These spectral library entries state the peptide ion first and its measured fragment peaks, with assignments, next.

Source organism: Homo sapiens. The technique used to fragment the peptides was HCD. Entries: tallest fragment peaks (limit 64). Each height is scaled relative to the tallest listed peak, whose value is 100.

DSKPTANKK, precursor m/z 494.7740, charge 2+
129.102 100 y1-H2O
130.086 6 y1-NH3
147.112 9 y1
171.112 2 internal PT-CO
175.071 3 a2
181.097 3 internal PT-H2O
196.108 1
198.123 5 internal SK-H2O
199.107 3 internal PT
203.065 1 b2
209.092 1
216.134 14 internal SK
226.118 9
243.144 4 internal NK
252.133 2
267.145 3
275.208 3 y2
295.139 4
313.150 7 b3-H2O
320.690 1 y6-H2O^2+
329.697 4 y6^2+
331.161 1 b3
384.187 8 internal PTAN
384.738 1 y7-H2O^2+
389.251 4 y3
393.745 10 y7^2+
437.261 10 y8^2+
454.972 3
460.287 4 y4
477.251 1
485.770 4 parent-H2O^2+
486.262 5 parent-NH3^2+
496.980 2
512.283 17 internal PTANK
513.279 4
530.294 3
543.322 2 y5-H2O
561.335 5 y5
622.363 1
623.351 4
640.378 11 y6-H2O
641.365 10 y6-NH3
658.387 93 y6
786.479 1 y7
842.433 3 b8
860.446 2
Confidence: 99%

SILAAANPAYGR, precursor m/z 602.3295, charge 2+
129.102 21
136.076 19 Imm-Y
147.113 12
157.134 10 internal LA-CO
169.097 6 internal PA
173.092 11
173.129 97 a2
175.119 20 y1
185.129 13 internal LA
185.165 7
190.119 22
201.124 75 b2
211.108 6
212.103 5 internal NP
213.160 10
214.119 5 internal AAA
215.139 38
226.119 7
228.134 17
232.140 8 y2
243.134 8
254.149 5
256.166 13 internal LAA
257.125 5 internal AAN
258.146 6
260.125 8
260.197 11
282.151 5
282.181 15
283.140 6 internal ANP
286.140 5
286.176 7
300.192 13
301.151 11
303.203 12
314.208 35 b3
325.187 11
341.182 5
347.229 13
357.177 19
367.234 5 b4-H2O
367.271 6
373.207 7
378.178 6 y3-NH3
385.244 9 b4
390.235 11
395.205 5 y3
395.266 7
438.272 5 b5-H2O
546.269 13 y5-NH3
559.288 7
559.345 6
559.381 16
563.294 62 y5
660.312 6 y6-NH3
677.338 40 y6
721.328 5
722.331 10
748.374 55 y7
793.367 5
819.411 73 y8
890.449 100 y9
897.415 5
1003.533 50 y10
Confidence: 99%

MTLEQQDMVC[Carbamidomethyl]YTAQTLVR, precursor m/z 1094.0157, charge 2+
129.066 6
160.080 6
175.119 34 y1
187.145 5 internal TL-CO
205.101 11 a2
215.085 32 b2-H2O
215.139 22 internal TL
233.095 16 b2
240.098 14 internal EQ-H2O
243.134 19 internal LE
244.093 9 internal QD
257.125 9 internal QQ
258.109 10 internal EQ
270.181 6
274.188 11 y2
276.375 5
328.169 43 b3-H2O
344.183 7 internal TLE
346.181 9 b3
354.142 7
355.124 15
368.158 6 internal EQQ-H2O
371.194 11 internal LEQ
372.151 12 internal QQD
386.168 7 internal EQQ
387.273 9 y3
397.209 5
410.168 11
466.157 12
472.243 5 internal TLEQ
475.224 19 b4
483.183 20
486.165 6
488.319 21 y4
492.252 7
585.236 7
585.276 6 b5-H2O
603.286 9 b5
614.280 6
616.378 18 y5
687.417 20 y6
710.342 6
786.315 4
788.463 31 y7
828.366 7
846.375 10 b7
864.912 15
951.528 37 y8
1111.558 100 y9
1210.627 43 y10
1341.666 42 y11
1343.697 9
1398.112 5
1456.697 39 y12
1567.765 11
1568.738 4
1584.753 39 y13
1604.827 5
1675.056 5
1695.824 8
1696.812 9
1712.817 19 y14
1717.738 6
1841.891 9
Confidence: 99%